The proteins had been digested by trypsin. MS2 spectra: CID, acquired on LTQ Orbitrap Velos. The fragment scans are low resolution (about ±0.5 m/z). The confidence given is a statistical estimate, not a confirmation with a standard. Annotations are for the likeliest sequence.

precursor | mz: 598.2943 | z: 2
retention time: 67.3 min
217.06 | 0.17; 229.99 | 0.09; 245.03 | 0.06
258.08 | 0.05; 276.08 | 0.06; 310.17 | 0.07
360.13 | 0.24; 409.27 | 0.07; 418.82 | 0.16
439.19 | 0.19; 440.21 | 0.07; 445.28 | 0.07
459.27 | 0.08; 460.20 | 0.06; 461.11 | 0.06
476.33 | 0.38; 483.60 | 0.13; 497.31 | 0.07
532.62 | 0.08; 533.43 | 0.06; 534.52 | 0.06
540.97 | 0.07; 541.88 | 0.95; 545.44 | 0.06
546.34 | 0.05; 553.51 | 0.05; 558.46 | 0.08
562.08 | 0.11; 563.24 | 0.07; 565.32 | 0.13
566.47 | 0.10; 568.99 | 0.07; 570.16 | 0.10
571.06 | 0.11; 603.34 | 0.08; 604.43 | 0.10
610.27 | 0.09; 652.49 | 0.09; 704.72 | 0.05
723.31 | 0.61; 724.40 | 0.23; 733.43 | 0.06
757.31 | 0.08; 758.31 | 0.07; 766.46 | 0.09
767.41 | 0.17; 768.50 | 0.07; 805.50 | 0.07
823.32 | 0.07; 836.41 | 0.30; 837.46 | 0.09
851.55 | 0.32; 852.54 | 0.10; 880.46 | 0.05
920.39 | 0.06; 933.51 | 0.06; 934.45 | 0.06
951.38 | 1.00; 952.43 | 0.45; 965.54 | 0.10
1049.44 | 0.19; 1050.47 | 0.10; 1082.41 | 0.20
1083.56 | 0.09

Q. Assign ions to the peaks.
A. 276.08 y2 +EK | 439.19 y3 +Y | 723.31 y5 +HF | 836.41 y6 +L | 418.82 y6^2 | 951.38 y7 +D | 476.33 y7^2 | 1082.41 y8 +M | 541.88 y8^2 | 245.03 b2 +IM | 360.13 b3 +D | 610.27 b5 +LH | 757.31 b6 +F | 920.39 b7 +Y | 1049.44 b8 +E | 258.08 y2-18 | 933.51 y7-18 | 934.45 y7-17 | 217.06 a2 | 445.28 a4 | 440.21 y3 iso1 | 724.40 y5 iso1 | 837.46 y6 iso1 | 952.43 y7 iso1 | 1050.47 b8 iso1 | 1083.56 y8 iso1

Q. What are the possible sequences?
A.
- IMDLHFYEK, probability 99%

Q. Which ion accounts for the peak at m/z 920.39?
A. Ion: b7. m/z: 920.39. Corresponds to the first 7 residues (IMDLHFY), charge 1+.

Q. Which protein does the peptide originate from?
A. Uncharacterized protein (mhp173, Q601M9, Mesomycoplasma hyopneumoniae), residues 128 to 136.

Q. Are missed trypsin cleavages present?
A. None were missed.

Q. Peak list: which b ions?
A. b2, b3, b5, b6, b7 and b8.